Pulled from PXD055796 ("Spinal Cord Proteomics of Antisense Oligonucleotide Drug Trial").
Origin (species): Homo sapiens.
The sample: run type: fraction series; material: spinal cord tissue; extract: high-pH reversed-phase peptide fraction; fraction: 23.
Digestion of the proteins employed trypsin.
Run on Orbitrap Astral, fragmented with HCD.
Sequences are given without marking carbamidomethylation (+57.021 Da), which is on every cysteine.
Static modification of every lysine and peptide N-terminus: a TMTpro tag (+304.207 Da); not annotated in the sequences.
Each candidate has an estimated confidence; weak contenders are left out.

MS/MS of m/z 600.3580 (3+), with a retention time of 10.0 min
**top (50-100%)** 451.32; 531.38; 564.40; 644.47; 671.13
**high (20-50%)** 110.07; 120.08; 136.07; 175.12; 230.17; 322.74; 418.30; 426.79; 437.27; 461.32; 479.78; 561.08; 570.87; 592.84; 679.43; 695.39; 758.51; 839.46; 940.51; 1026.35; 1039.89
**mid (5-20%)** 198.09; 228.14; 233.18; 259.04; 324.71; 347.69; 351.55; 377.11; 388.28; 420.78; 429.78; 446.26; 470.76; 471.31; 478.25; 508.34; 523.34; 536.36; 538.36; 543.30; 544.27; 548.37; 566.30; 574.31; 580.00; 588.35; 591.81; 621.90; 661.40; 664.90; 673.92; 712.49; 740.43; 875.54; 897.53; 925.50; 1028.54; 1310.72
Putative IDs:
- LLLNTTCDLK [tentative, 50%]
- LLINTTCDLK [tentative, 50%]
Fragment matches (first sequence): 451.32 -> y1; 564.40 -> y2; 679.43 -> y3; 839.46 -> y4; 940.51 -> y5; 470.76 -> y5^2; 418.30 -> b1; 531.38 -> b2; 644.47 -> b3; 758.51 -> b4; 377.11 -> internal TCD